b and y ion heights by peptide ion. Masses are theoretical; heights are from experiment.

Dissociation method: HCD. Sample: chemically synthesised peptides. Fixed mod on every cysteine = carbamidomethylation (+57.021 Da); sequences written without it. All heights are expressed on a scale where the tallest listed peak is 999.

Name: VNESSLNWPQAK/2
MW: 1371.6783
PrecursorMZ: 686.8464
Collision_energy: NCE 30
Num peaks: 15
147.11 88 y1
214.12 433 b2
218.15 107 y2
343.16 151 b3
346.21 42 y3
430.19 31 b4
443.26 999 y4
629.34 271 y5
743.38 310 y6
856.47 211 y7
930.43 54 b8
943.50 344 y8
1030.53 468 y9
1159.57 366 y10
1273.62 85 y11

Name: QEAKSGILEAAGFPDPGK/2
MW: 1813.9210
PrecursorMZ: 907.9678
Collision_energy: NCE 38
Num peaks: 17
147.11 121 y1
204.13 197 y2
258.11 83 b2
301.19 999 y3
329.15 61 b3
416.21 39 y4
513.27 230 y5
514.27 33 b10(2+)
601.29 10 b6
660.34 42 y6
717.36 59 y7
788.39 46 y8
827.46 12 b8
859.43 27 y9
988.47 27 y10
1271.66 23 y13
1358.70 20 y14

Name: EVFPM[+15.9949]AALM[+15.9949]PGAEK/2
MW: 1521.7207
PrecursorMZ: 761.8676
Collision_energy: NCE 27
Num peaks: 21
147.11 13 y1
229.12 118 b2
276.16 17 y2
347.19 4 y3
376.19 18 b3
404.21 5 y4
501.27 120 y5
525.75 17 y10(2+)
574.28 999 y11(2+)
647.81 277 y12(2+)
648.30 132 y6
691.31 8 b6
761.39 82 y7
762.35 34 b7
832.42 57 y8
875.43 10 b8
903.46 83 y9
1022.47 11 b9
1050.50 33 y10
1147.55 176 y11
1294.62 20 y12

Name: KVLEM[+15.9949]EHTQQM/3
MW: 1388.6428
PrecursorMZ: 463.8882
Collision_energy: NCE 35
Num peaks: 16
150.06 999 y1
228.17 208 b2
235.65 9 b4(2+)
278.12 59 y2
309.17 31 b5(2+)
341.25 137 b3
442.22 391 b7(2+)
470.30 114 b4
492.74 521 b8(2+)
556.77 874 b9(2+)
620.80 116 b10(2+)
631.28 71 y10(2+)
746.38 54 b6
883.43 94 b7
984.48 77 b8
1112.54 31 b9

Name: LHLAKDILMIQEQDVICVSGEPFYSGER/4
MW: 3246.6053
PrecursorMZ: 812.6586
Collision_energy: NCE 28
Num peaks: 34
175.12 185 y1
181.10 41 y3(2+)
251.15 158 b2
282.19 70 b5(2+)
361.18 38 y3
364.23 78 b3
428.20 392 y7(2+)
448.22 78 y4
452.78 46 b8(2+)
518.30 57 b9(2+)
550.30 50 b14(3+)
574.85 57 b10(2+)
611.28 214 y5
614.29 56 y11(2+)
638.88 77 b11(2+)
703.40 83 b12(2+)
707.38 45 b18(3+)
758.35 126 y6
767.43 84 b13(2+)
791.48 49 b7
824.94 471 b14(2+)
855.40 999 y7
874.47 333 b15(2+)
904.56 71 b8
931.02 119 b16(2+)
984.44 123 y8
1011.03 80 b17(2+)
1035.60 134 b9
1041.46 301 y9
1045.51 48 y27(3+)
1128.50 338 y10
1148.69 136 b10
1227.56 103 y11
1387.59 99 y12

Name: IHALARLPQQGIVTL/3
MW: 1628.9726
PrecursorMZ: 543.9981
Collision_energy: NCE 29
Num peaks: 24
132.10 271 y1
233.15 633 y2
251.15 339 b2
322.19 142 b3
331.71 3 b6(2+)
332.22 22 y3
388.25 14 b7(2+)
435.27 38 b4
436.78 6 b8(2+)
500.81 42 b9(2+)
506.31 24 b5
564.84 105 b10(2+)
593.35 999 b11(2+)
649.89 559 b12(2+)
662.41 28 b6
690.42 7 y13(2+)
699.42 205 b13(2+)
749.95 54 b14(2+)
775.49 71 b7
872.55 3 b8
1000.61 21 b9
1128.66 7 b10
1185.69 40 b11
1298.77 22 b12

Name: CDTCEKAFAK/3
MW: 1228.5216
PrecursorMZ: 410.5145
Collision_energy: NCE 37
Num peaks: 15
147.11 999 y1
183.11 34 y3(2+)
218.15 902 y2
276.06 255 b2
282.68 21 y5(2+)
365.22 496 y3
377.11 263 b3
427.22 242 y7(2+)
436.26 656 y4
477.74 125 y8(2+)
564.35 270 y5
666.19 38 b5
693.39 282 y6
853.42 209 y7
865.32 22 b7

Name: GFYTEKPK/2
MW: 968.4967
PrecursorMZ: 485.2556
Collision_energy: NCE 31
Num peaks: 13
147.11 98 y1
205.10 396 b2
244.17 389 y2
301.68 22 y5(2+)
368.16 106 b3
372.26 212 y3
383.21 713 y6(2+)
456.74 111 y7(2+)
469.21 35 b4
501.30 319 y4
598.25 13 b5
602.35 999 y5
765.41 990 y6

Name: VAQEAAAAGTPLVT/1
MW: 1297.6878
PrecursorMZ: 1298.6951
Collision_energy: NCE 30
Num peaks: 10
299.17 238 b3
428.21 204 b4
429.27 611 y4
499.25 486 b5
570.29 816 b6
587.34 102 y6
641.33 999 b7
712.36 871 b8
769.38 552 b9
870.43 318 b10

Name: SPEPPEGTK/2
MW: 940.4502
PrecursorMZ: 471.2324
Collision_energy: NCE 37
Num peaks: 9
147.11 130 y1
185.09 337 b2
305.18 162 y3
314.13 58 b3
314.67 114 y6(2+)
427.72 71 y8(2+)
531.28 341 y5
628.33 999 y6
757.37 68 y7

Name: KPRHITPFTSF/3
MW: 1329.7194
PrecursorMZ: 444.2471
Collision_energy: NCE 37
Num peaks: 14
166.09 999 y1
226.15 12 b2
253.12 167 y2
260.16 10 b4(2+)
316.70 30 b5(2+)
367.23 152 b6(2+)
382.26 46 b3
415.75 92 b7(2+)
489.29 44 b8(2+)
519.32 69 b4
539.81 10 b9(2+)
632.40 63 b5
733.45 131 b6
977.57 21 b8

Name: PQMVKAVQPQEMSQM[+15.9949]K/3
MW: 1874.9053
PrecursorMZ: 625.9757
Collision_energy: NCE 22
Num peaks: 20
226.12 344 b2
357.16 53 b3
441.75 614 b8(2+)
456.23 57 b4
490.27 35 b9(2+)
497.72 999 y8(2+)
509.24 58 y4
554.30 173 b10(2+)
561.75 54 y9(2+)
618.82 223 b11(2+)
640.28 161 y5
684.34 28 b12(2+)
710.85 43 y12(2+)
754.43 106 b7
760.38 139 y13(2+)
769.32 194 y6
825.90 948 y14(2+)
882.49 558 b8
889.93 184 y15(2+)
994.43 691 y8

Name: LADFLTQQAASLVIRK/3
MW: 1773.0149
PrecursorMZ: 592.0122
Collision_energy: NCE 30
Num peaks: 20
147.11 238 y1
185.13 480 b2
300.16 331 b3
303.21 54 y2
416.30 55 y3
447.22 127 b4
515.37 84 y4
557.34 130 y10(2+)
607.86 551 y11(2+)
628.45 100 y5
664.41 466 y12(2+)
715.48 208 y6
737.94 388 y13(2+)
786.52 222 y7
795.45 999 y14(2+)
830.97 440 y15(2+)
857.56 251 y8
985.62 202 y9
1113.67 99 y10
1214.72 81 y11